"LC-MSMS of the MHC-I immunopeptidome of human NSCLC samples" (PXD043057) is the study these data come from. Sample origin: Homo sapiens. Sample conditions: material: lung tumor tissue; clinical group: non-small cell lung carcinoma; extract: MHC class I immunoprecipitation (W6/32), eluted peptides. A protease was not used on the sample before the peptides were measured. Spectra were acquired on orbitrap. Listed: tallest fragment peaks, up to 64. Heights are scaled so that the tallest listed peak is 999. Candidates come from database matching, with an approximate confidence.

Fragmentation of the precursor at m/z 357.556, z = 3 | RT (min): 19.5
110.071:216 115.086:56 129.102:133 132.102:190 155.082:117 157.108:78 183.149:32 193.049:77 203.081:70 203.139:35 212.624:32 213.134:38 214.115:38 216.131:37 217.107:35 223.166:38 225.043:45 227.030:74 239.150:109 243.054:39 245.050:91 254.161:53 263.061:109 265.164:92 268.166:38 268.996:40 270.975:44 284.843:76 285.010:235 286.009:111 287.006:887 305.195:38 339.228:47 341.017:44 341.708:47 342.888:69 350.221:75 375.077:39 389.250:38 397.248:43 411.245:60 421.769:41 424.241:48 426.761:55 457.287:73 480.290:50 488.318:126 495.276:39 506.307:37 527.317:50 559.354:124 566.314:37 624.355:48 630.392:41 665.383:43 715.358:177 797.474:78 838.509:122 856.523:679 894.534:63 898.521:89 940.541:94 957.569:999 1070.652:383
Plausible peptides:
1. RRQAAVRTL	probable, 90%
Modified residues: none; Chemical formula: C44H83N19O12; Calculated mass: 1069.6469 Da; Matched intensity: 19%; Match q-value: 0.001; Taxon: Homo sapiens; Neutral mass: 1069.646 Da; Order not shown by the fragments: none
Fragment annotation:
132.10	y1
157.11	b2^2+
212.62	b3-17^2+
341.71	b6^2+
389.25	y3
411.25	b7-17^2+
424.24	b3-17
488.32	y4
495.28	b4-17
559.35	y5
566.31	b5-17
630.39	y6
665.38	b6-17
838.51	b7
1070.65	p